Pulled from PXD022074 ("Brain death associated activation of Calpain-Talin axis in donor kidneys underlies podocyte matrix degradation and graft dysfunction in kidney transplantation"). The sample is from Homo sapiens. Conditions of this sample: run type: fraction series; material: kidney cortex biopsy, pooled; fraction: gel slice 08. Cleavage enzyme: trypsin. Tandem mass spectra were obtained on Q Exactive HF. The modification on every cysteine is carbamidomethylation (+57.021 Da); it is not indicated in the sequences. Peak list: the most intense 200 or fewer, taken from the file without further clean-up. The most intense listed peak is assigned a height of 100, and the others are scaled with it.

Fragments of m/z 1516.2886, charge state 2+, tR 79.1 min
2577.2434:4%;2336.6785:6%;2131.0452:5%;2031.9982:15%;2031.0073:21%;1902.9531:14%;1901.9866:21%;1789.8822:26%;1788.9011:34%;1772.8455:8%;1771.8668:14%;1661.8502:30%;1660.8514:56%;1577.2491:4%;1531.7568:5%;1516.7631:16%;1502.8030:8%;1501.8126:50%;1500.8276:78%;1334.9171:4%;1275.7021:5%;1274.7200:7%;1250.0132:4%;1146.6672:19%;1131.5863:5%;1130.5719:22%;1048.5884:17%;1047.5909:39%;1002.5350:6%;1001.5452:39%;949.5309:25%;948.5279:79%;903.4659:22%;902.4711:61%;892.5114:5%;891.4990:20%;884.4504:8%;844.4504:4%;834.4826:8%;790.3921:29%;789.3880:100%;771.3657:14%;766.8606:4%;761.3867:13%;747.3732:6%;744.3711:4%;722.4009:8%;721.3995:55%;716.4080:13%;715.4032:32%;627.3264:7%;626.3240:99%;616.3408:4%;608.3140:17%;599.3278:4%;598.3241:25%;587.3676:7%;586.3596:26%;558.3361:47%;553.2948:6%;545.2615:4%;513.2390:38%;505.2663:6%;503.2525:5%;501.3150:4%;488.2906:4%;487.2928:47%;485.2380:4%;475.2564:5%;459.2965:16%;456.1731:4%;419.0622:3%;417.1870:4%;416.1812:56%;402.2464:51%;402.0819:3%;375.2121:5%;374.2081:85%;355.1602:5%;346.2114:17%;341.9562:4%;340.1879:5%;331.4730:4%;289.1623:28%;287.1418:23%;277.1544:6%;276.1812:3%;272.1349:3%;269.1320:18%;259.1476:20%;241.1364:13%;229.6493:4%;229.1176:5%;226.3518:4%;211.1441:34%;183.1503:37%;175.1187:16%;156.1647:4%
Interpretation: [Delta:H(2)C(2)]-LM[Oxidation]EPIYLVEIQCPEQVVGGIYGVLNR
Match probability: 0.90
Other contenders: nothing close
PTMs: an acetaldehyde adduct on the N-terminus and oxidation on M2 | Calculated mass: 3030.5559 Da | Precursor error: +2.2 ppm | Explained intensity: 84% | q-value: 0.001 | From protein: Elongation factor 2 (EEF2, P13639) | Taxon: Homo sapiens | Order not fixed by the main ion series: L1-M2, P13-E14
Fragment matches:
y1: 175.12
y2: 289.16
y3: 402.25
y4: 501.32
y5: 558.34
y6: 721.40
y7: 834.48
y8: 891.50
y9: 948.53
y10: 1047.59
y11: 1146.67
y12: 1274.72
y14: 1500.83
y15: 1660.85
y16: 1788.90
y17: 1901.99
y18: 2031.01
b2: 287.14
b3: 416.18
b4: 513.24
b5: 626.32
b6: 789.39
b7: 902.47
b8: 1001.55
b9: 1130.57
b12: 1531.76
y2-NH3: 272.13
y16-NH3: 1771.87
b2-H2O: 269.13
b5-H2O: 608.31
b6-H2O: 771.37
b7-H2O: 884.45
a2: 259.15
a5: 598.32
a6: 761.39
internal PI-CO: 183.15
internal PI: 211.14
internal VE: 229.12
internal IY: 277.15
internal EPI: 340.19
internal PEQ: 355.16
internal PIY: 374.21
internal PIYL: 487.29
internal EPIY: 503.25
internal YLVE: 505.27
internal PEQVV: 553.29
internal PIYLV: 586.36
internal PIYLVE: 715.40
internal PIY isotope: 375.21
b3 isotope: 417.19
internal PIYLV isotope: 587.37
a5 isotope: 599.33
b5 isotope: 627.33
internal PIYLVE isotope: 716.41
y6 isotope: 722.40
b6 isotope: 790.39
y9 isotope: 949.53
y10 isotope: 1048.59
y15 isotope: 1661.85
y18 isotope: 2032.00